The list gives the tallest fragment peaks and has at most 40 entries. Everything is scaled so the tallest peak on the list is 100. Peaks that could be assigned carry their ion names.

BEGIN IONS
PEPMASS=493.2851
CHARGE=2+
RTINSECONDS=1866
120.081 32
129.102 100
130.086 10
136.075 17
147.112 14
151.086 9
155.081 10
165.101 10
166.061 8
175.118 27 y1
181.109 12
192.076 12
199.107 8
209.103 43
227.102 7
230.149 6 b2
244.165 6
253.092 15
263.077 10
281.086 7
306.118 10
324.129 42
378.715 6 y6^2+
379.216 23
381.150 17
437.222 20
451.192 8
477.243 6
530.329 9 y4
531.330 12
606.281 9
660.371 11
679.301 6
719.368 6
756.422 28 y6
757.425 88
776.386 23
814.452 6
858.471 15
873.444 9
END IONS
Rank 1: KTPEELLR
Estimated confidence: good
Competing matches: none found
Elemental formula: C43H76N12O14
Calculated mass: 984.5604 Da
Precursor mass error: -4.8 ppm
Matched intensity: 11%
Protein's organism: Mus musculus
Measured neutral mass: 984.556 Da
Residues the ladder does not order: K1-T2, P3-E4, E5-L7
Further peaks fit a co-eluting peptide: IPGLEQSSR [z=2] - y4 477.243, y5 606.281, y6 719.368, y7 776.386, y8 873.444

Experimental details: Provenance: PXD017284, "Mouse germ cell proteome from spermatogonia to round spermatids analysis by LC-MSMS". Biological source: Mus musculus. Sample details: material: male germ cells; fraction: fraction 2. Digestion protease: trypsin. Mass spectrometer Q Exactive HF, fragmentation HCD.